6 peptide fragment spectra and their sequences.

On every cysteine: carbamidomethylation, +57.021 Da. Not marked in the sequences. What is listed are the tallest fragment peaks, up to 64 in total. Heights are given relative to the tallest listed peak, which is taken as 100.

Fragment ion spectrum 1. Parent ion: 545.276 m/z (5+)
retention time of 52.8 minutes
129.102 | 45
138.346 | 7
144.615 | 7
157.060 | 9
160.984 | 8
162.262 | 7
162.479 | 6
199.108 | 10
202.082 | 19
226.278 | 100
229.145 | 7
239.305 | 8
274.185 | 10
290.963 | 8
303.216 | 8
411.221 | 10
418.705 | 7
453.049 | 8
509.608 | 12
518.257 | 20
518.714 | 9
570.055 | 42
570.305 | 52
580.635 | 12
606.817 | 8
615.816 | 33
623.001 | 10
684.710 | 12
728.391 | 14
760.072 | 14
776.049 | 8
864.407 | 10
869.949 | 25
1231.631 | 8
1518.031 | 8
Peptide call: SNEDPEALKPDAPKPTADSLKDEVR
Match confidence: 0.90
Not ruled out: n/a
What each peak is: {"615.82": "y11++", "869.95": "y16++", "518.26": "y4+", "202.08": "b2+", "728.39": "y13++", "509.61": "y14+++", "274.19": "y2+", "411.22": "int. PEAL", "623.00": "y17+++", "606.82": "y11-H2O++"}

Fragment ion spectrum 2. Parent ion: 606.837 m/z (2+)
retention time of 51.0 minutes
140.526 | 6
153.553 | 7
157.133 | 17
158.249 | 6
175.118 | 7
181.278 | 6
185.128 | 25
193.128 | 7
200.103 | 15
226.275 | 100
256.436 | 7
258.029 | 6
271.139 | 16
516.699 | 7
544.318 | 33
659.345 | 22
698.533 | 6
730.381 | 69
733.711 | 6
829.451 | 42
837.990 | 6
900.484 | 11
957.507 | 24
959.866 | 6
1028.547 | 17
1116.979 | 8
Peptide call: LAAGAVADGGAALR
Match confidence: 0.99
Not ruled out: n/a
What each peak is: {"730.38": "y8+", "829.45": "y9+", "544.32": "y6+", "185.13": "b2+", "957.51": "y11+", "659.35": "y7+", "1028.55": "y12+", "157.13": "a2+", "271.14": "int. AAGA", "200.10": "int. AAG", "900.48": "y10+", "175.12": "y1+"}

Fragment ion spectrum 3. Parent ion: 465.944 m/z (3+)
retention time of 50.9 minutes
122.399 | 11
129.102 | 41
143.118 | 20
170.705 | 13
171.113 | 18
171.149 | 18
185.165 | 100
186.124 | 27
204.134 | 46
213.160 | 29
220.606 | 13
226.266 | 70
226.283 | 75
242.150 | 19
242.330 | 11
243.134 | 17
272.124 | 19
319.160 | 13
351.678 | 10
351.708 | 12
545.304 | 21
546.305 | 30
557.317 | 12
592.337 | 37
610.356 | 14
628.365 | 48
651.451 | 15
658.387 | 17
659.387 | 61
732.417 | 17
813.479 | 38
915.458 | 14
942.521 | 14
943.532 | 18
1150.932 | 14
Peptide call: IVAGLEGKPLVDGK
Match confidence: 0.90
Not ruled out: n/a
What each peak is: {"185.17": "a2+", "628.37": "y6+", "204.13": "y2+", "129.10": "y1-H2O+", "813.48": "y8+", "592.34": "y12++", "213.16": "b2+", "186.12": "y2-H2O+", "272.12": "int. VDG", "242.15": "int. AGL", "610.36": "y6-H2O+", "942.52": "y9+", "319.16": "y3+"}

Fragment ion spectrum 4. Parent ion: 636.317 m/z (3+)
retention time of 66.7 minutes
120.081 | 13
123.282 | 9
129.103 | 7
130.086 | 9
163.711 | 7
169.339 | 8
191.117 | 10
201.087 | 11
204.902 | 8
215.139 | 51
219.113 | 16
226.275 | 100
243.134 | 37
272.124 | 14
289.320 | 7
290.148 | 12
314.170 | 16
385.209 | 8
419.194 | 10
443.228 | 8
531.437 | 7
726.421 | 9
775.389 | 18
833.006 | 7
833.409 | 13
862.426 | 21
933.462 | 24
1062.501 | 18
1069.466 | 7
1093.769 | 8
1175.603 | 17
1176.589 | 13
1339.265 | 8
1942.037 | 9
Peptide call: LEAFAAELEASGDKEGAAK
Match confidence: 0.90
Not ruled out: n/a
What each peak is: {"215.14": "a2+", "243.13": "b2+", "933.46": "y10+", "862.43": "y9+", "1062.50": "y11+", "775.39": "y8+", "1175.60": "y12+", "219.11": "int. AF", "314.17": "b3+", "272.12": "int. AAE", "120.08": "imm F", "290.15": "int. AFA", "201.09": "int. EA", "419.19": "int. EAFA", "191.12": "int. AF-CO", "130.09": "y1-NH3+", "385.21": "int. AAEL", "443.23": "b4-H2O+", "129.10": "y1-H2O+"}

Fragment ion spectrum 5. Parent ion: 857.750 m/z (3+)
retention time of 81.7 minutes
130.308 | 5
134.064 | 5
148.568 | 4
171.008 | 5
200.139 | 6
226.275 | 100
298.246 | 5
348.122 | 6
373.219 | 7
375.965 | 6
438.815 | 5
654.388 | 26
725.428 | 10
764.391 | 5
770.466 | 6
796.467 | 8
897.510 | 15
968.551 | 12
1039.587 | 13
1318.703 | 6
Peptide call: QVAADTGDDAQAM[Oxidation]ELAATAAPLAPTR
Match confidence: 0.90
Not ruled out: n/a
What each peak is: {"654.39": "y6+", "897.51": "y9+", "1039.59": "y11+", "968.55": "y10+", "725.43": "y7+", "796.47": "y8+", "373.22": "y3+", "348.12": "int. AM[Oxidation]E", "200.14": "a2+"}

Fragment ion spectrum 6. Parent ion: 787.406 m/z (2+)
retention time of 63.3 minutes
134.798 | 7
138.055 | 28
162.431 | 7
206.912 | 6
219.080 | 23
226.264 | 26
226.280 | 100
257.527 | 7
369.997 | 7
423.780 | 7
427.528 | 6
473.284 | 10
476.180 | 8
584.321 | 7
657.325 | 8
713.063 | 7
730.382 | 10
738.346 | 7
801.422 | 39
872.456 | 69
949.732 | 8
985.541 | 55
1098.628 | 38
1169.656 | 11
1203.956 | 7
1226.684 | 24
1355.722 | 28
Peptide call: AM[Oxidation]EGALLAAQEQVAR
Match confidence: 0.99
Not ruled out: n/a
What each peak is: {"872.46": "y8+", "985.54": "y9+", "801.42": "y7+", "1098.63": "y10+", "1355.72": "y13+", "1226.68": "y12+", "219.08": "b2+", "1169.66": "y11+", "730.38": "y6+", "473.28": "y4+", "476.18": "b5+", "584.32": "y5-H2O+"}

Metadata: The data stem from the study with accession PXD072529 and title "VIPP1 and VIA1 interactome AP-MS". The study's record names Synechocystis sp. PCC 6803 and Chlamydomonas reinhardtii. Digitonin lysis, anti-VIPP1 (Protein A Dynabeads) or anti-FLAG M2 immunoprecipitation, SDS-PAGE, in-gel reduction, alkylation and trypsin digestion; nano-LC C18 with Orbitrap Exploris 480 FAIMS DDA or Orbitrap Astral DIA. The sample: extract: co-immunoprecipitation eluate, in-gel trypsin digest. The protein sample was treated with trypsin for digestion. Acquired with HCD fragmentation.